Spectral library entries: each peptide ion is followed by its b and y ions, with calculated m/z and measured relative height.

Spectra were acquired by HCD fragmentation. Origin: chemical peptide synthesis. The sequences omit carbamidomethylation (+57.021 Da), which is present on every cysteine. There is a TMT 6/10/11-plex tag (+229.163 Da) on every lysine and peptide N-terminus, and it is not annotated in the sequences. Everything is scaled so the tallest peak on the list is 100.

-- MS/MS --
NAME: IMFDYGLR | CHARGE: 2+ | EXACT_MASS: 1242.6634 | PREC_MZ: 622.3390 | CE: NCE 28
Peak  Peak m/z  I(rel)  label
1  175.119  23.0  y1
2  288.203  16.0  y2
3  343.254  22.0  b1
4  345.224  2.0  y3
5  474.295  9.0  b2
6  508.288  100.0  y4
7  621.363  5.0  b3
8  736.390  92.0  b4
9  770.383  4.0  y6
10  899.453  6.0  b5
11  901.424  18.0  y7
12  956.475  27.0  b6
13  1069.559  11.0  b7

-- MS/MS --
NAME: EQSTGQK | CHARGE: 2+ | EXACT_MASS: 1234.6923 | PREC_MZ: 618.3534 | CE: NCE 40
Peak  Peak m/z  I(rel)  label
1  359.213  100.0  b1
2  376.276  92.0  y1
3  487.271  50.0  b2
4  504.334  18.0  y2
5  561.356  42.0  y3
6  574.303  37.0  b3
7  662.403  46.0  y4
8  675.351  35.0  b4
9  732.373  17.0  b5
10  749.435  61.0  y5
11  860.431  42.0  b6
12  877.494  48.0  y6

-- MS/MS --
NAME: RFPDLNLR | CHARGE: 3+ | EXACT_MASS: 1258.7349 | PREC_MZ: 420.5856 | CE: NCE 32
Peak  Peak m/z  I(rel)  label
1  175.119  34.0  y1
2  193.639  22.0  b1++
3  267.173  5.0  b2++
4  288.203  12.0  y2
5  315.700  3.0  b3++
6  364.208  10.0  y6++
7  373.213  100.0  b4++
8  386.271  4.0  b1
9  402.246  34.0  y3
10  429.755  10.0  b5++
11  437.743  2.0  y7++
12  486.777  74.0  b6++
13  515.330  96.0  y4
14  543.319  16.0  b7++
15  630.357  35.0  y5
16  727.410  31.0  y6
17  745.419  3.0  b4
18  858.503  2.0  b5
19  874.478  8.0  y7
20  972.546  8.0  b6

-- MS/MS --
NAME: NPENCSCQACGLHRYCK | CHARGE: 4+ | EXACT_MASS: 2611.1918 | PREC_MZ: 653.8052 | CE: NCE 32
Peak  Peak m/z  I(rel)  label
1  344.213  100.0  b1
2  376.276  12.0  y1
3  428.239  9.0  y4++
4  441.266  4.0  b2
5  496.768  14.0  y5++
6  536.306  11.0  y2
7  553.311  5.0  y6++
8  570.308  60.0  b3
9  581.821  25.0  y7++
10  661.837  37.0  y8++
11  684.351  45.0  b4
12  697.355  48.0  y9++
13  699.370  17.0  y3
14  761.384  27.0  y10++
15  841.400  20.0  y11++
16  844.382  16.0  b5
17  884.916  13.0  y12++
18  931.414  13.0  b6
19  957.422  3.0  b14++
20  1091.445  4.0  b7

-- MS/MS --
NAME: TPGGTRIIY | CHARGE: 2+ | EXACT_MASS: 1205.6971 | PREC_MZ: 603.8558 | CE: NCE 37
Peak  Peak m/z  I(rel)  label
1  182.081  4.0  y1
2  295.165  3.0  y2
3  331.218  42.0  b1
4  400.235  35.0  b6++
5  438.751  2.0  y8++
6  456.777  9.0  b7++
7  485.292  6.0  b3
8  513.319  12.0  b8++
9  542.314  9.0  b4
10  564.350  1.0  y4
11  643.361  7.0  b5
12  722.420  2.0  y6
13  779.441  9.0  y7
14  876.494  100.0  y8

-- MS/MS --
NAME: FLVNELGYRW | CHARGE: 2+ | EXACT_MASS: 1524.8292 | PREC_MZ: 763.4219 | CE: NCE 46
Peak  Peak m/z  I(rel)  label
1  205.097  5.0  y1
2  361.198  8.0  y2
3  377.239  100.0  b1
4  490.323  70.0  b2
5  581.283  5.0  y4
6  589.391  35.0  b3
7  694.367  12.0  y5
8  703.434  33.0  b4
9  823.410  2.0  y6
10  832.477  23.0  b5
11  937.453  3.0  y7
12  945.561  4.0  b6
13  1002.582  4.0  b7
14  1036.521  3.0  y8
15  1149.605  3.0  y9

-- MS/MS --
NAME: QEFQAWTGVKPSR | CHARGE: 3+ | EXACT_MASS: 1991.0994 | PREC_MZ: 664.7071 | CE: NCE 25
Peak  Peak m/z  I(rel)  label
1  359.204  33.3  y3
2  753.425  33.3  y11++
3  817.459  100.0  b10++
4  817.946  100.0  y12++
5  833.435  66.7  b5
6  909.501  33.3  b12++

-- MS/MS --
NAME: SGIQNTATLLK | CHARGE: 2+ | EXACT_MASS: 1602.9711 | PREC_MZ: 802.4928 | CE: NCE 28
Peak  Peak m/z  I(rel)  label
1  317.202  32.0  b1
2  374.224  17.0  b2
3  376.276  100.0  y1
4  487.308  61.0  b3
5  489.360  40.0  y2
6  602.444  25.0  y3
7  615.366  31.0  b4
8  703.492  29.0  y4
9  729.409  21.0  b5
10  774.529  28.0  y5
11  830.457  28.0  b6
12  875.576  19.0  y6
13  901.494  31.0  b7
14  989.619  29.0  y7
15  1002.542  27.0  b8
16  1115.626  33.0  b9
17  1117.678  40.0  y8
18  1228.710  40.0  b10
19  1287.783  17.0  y10

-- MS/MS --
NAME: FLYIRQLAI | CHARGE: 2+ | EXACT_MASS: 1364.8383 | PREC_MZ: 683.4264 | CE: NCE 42
Peak  Peak m/z  I(rel)  label
1  132.102  12.0  y1
2  203.139  14.0  y2
3  377.239  51.0  b1
4  444.282  1.0  y4
5  461.789  40.0  b5++
6  490.323  62.0  b2
7  525.819  11.0  b6++
8  582.361  11.0  b7++
9  600.383  12.0  y5
10  617.879  4.0  b8++
11  653.386  100.0  b3
12  713.467  8.0  y6
13  766.470  34.0  b4
14  876.530  20.0  y7
15  922.571  9.0  b5
16  989.614  16.0  y8
17  1050.630  2.0  b6